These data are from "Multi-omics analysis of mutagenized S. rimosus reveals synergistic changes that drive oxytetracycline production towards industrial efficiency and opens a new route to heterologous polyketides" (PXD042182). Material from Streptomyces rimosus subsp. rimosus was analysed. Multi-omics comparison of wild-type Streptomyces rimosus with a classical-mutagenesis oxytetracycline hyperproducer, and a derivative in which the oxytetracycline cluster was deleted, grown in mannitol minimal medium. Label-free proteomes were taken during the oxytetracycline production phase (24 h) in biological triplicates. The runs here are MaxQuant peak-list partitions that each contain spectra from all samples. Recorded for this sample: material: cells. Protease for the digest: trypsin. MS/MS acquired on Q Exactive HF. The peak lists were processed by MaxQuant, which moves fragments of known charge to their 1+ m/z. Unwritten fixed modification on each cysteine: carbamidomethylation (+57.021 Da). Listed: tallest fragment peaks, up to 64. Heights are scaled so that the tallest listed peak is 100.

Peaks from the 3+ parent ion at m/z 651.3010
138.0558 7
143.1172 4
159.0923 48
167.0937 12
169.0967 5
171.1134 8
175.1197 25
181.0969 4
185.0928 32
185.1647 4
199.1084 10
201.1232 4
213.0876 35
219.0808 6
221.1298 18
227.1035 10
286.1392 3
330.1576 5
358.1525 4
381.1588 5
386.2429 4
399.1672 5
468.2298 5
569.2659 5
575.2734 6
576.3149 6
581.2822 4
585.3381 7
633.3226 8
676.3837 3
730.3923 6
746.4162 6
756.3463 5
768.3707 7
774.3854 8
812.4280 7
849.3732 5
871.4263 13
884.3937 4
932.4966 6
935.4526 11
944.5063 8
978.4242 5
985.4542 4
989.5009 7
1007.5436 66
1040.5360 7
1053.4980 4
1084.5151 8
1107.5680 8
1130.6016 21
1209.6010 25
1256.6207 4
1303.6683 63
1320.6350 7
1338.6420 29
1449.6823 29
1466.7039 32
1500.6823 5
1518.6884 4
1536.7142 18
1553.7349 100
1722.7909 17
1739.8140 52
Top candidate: [Delta:H(2)C(2)]-ADWSQESDHERPLAER
Estimated confidence: strong, 85%
Calculated mass: 1950.8820 Da; Intensity explained: 60%; Cleavages seen: 8 of 15; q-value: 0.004; Species: Streptomyces rimosus; Measured neutral mass: 1950.881 Da; Order not shown by the fragments: A1-D2, S7-D8, H9-R11, P12-E15
Peaks accounted for: 175.12 y(1); 585.34 y(5); 1007.54 y(8); 1209.60 y(10); 1338.64 y(11); 1466.70 y(12); 1553.73 y(13); 1739.81 y(14); 213.09 b(2); 399.17 b(3); 1320.64 y(11)-H2O; 1449.68 y(12)-NH3; 1536.71 y(13)-NH3; 768.37 y(13)-H2O^2+; 1722.79 y(14)-NH3; 381.16 b(3)-H2O; 185.09 a(2); 159.09 imm W